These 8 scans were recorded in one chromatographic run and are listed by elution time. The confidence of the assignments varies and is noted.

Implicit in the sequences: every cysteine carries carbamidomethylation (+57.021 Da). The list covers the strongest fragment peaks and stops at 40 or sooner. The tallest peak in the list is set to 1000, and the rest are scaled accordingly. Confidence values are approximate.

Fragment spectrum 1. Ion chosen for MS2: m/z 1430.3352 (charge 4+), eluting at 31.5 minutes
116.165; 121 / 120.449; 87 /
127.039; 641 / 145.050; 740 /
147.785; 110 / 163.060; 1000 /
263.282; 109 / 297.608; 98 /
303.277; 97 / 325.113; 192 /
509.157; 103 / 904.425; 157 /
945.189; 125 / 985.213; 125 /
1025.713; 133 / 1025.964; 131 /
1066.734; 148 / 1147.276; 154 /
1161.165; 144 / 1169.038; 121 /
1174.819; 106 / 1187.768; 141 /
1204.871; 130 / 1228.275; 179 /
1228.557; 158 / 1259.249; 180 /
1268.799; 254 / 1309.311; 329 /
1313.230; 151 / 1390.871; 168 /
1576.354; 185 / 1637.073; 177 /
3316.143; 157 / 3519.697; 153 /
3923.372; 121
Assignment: not identified

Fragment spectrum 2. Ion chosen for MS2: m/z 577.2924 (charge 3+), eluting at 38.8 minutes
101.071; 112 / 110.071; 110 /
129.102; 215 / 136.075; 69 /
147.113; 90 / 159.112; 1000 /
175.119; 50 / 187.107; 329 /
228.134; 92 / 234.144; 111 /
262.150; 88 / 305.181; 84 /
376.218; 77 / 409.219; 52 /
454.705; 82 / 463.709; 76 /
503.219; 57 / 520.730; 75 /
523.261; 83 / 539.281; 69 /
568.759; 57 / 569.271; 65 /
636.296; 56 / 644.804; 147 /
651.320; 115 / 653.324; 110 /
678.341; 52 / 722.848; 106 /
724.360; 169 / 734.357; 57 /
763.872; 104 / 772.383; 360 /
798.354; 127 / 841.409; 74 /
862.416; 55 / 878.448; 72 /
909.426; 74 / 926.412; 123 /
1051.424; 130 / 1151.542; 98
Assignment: no reliable match
Part of the spectrum fits: LNQM[+15.9949]QNFSR [z=2] - 175.119 y1 | 228.134 b2 | 262.150 y2 | 409.219 y3 | 523.261 y4 | 651.320 y5 | 798.354 y6 | 926.412 y7

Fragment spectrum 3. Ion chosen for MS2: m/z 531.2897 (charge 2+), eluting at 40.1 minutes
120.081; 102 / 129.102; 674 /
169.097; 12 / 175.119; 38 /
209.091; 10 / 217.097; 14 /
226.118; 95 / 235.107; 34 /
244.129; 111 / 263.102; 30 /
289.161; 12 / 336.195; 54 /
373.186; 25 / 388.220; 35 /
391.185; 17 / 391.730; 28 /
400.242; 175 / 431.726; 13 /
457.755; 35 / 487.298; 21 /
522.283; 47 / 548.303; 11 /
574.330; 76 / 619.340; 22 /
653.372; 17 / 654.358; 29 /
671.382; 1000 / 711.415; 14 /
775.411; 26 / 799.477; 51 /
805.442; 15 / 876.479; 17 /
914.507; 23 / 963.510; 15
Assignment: none found
Part of the spectrum fits: VSASVAGSGSIK [z=2] - 548.303 y6 | 619.340 y7 | 805.442 y9 | 876.479 y10 | 963.510 y11

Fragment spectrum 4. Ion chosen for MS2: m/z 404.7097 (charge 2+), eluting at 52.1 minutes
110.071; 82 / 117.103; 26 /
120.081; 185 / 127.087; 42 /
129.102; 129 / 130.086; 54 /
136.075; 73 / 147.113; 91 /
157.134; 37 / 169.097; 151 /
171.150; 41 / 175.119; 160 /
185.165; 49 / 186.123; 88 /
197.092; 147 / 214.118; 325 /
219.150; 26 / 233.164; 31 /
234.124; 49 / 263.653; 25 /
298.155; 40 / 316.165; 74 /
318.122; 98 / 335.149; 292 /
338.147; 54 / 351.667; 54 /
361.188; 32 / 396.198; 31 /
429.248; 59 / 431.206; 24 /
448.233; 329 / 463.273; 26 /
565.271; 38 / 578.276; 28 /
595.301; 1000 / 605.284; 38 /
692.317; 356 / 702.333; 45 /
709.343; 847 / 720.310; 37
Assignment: no confident match

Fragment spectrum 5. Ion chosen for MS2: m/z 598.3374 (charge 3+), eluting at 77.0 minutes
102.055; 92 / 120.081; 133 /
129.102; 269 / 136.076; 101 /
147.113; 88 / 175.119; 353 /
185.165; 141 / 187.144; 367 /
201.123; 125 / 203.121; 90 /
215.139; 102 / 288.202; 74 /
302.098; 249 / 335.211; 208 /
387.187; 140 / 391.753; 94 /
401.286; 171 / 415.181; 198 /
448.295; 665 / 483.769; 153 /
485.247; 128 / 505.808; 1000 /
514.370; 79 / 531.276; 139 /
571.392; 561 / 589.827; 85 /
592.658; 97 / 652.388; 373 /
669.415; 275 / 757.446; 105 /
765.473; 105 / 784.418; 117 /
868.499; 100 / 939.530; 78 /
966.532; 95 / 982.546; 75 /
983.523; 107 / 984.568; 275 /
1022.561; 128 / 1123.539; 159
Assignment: unknown

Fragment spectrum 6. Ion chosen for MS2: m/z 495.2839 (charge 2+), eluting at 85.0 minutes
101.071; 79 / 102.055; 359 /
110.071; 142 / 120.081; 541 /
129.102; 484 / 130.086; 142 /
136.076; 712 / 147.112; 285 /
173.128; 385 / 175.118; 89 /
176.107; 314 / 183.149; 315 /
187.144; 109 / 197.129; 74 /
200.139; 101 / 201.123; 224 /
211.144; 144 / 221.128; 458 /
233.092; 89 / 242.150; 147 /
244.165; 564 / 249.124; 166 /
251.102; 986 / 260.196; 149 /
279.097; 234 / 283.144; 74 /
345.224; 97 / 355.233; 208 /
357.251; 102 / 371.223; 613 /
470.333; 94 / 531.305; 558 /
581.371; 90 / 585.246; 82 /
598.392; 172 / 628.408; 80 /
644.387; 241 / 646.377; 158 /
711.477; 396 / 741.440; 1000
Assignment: DYLQLLPK
Posterior probability: 0.98
Other contenders: none in contention
Modified residues: none
Share of listed intensity explained: 40%
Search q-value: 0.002
Assigned peaks: 101.071 immonium Q | 129.102 y1-18 | 130.086 y1-17 | 136.076 immonium Y | 147.112 y1 | 244.165 y2 | 251.102 a2 | 279.097 b2 | 355.233 int LQL | 357.251 y3 | 470.333 y4 | 581.371 y5-17 | 598.392 y5 | 711.477 y6
Likely interfering peptide: FTPLWGIR [z=2] - 175.118 y1 | 249.124 b2 | 345.224 y3 | 531.305 y4 | 644.387 y5 | 741.440 y6

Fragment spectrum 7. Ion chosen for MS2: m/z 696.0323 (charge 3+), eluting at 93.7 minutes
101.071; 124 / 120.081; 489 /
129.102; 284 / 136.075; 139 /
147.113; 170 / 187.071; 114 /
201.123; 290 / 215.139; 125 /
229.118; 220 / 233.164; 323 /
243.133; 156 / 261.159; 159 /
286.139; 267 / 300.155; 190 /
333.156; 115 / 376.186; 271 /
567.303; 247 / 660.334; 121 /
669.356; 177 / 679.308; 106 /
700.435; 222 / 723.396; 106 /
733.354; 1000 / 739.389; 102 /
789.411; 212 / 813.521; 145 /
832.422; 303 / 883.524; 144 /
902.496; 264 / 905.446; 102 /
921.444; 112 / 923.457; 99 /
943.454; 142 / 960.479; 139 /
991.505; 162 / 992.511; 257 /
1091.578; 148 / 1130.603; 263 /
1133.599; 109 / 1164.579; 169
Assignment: not identified
Part of the spectrum fits: DLGFQVPDINM[+15.9949]K [z=2] - 147.113 y1 | 229.118 b2 | 286.139 b3 | 660.334 b6 | 733.354 y6 | 832.422 y7 | 960.479 y8 | 1164.579 y10

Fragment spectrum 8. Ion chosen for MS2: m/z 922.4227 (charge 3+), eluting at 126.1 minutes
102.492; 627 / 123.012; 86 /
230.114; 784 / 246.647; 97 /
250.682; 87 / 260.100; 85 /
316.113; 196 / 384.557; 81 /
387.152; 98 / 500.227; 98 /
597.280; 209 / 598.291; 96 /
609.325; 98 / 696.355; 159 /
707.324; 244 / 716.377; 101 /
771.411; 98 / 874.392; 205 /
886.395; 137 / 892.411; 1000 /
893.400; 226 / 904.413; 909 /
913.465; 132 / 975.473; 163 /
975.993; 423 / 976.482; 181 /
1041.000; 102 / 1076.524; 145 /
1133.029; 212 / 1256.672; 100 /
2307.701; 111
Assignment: no confident match

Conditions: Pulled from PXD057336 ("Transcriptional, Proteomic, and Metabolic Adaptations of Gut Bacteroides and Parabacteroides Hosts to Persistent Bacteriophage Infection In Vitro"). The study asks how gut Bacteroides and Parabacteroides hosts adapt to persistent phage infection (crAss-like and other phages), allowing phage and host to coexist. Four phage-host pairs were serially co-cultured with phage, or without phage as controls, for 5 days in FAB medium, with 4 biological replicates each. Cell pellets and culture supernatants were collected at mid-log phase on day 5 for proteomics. Digestion was done with trypsin. Instrument and fragmentation method: Orbitrap Exploris 480, HCD.